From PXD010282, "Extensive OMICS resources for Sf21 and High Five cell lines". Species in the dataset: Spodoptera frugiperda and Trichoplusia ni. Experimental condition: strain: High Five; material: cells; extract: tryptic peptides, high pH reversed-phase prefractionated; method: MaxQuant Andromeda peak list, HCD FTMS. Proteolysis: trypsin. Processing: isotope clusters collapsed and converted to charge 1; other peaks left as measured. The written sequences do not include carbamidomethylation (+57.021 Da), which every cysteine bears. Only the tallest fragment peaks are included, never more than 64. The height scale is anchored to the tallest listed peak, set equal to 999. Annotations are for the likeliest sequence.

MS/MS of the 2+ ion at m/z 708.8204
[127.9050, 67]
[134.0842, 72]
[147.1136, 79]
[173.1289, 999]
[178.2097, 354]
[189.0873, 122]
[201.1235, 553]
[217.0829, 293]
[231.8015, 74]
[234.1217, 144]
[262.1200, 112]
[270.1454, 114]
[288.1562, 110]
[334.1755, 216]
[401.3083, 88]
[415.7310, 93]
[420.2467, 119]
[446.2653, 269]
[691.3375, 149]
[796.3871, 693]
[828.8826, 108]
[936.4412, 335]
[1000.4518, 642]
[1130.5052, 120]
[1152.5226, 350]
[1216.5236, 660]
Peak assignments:
mz,ion
147.1136,y1+
420.2467,y4+
796.3871,y8+
1000.4518,y10+
1216.5236,y12+
201.1235,b2+
288.1562,b3+
691.3375,y7-H2O+
1152.5226,y12-CH4SO+
270.1454,b3-H2O+
173.1289,a2+
189.0873,int. SE-CO
217.0829,int. SE
Top candidate: SLSEGM[+15.9949]SSMASSVK
Confidence: 90%
Mods: oxidation on M6 | Molecular formula: C55H97N15O24S2 | Calculated mass: 1415.6272 Da | Mass error: -0.7 ppm | Bonds covered: 6 of 13 | Source protein: Talin-1 isoform X1 (LOC113499982, A0A7E5W6Y1) | Protein positions: 1419-1432 | Organism: Trichoplusia ni | Residues whose order the peaks leave open: S1-L2, G5-M6, S7-A10, S11-V13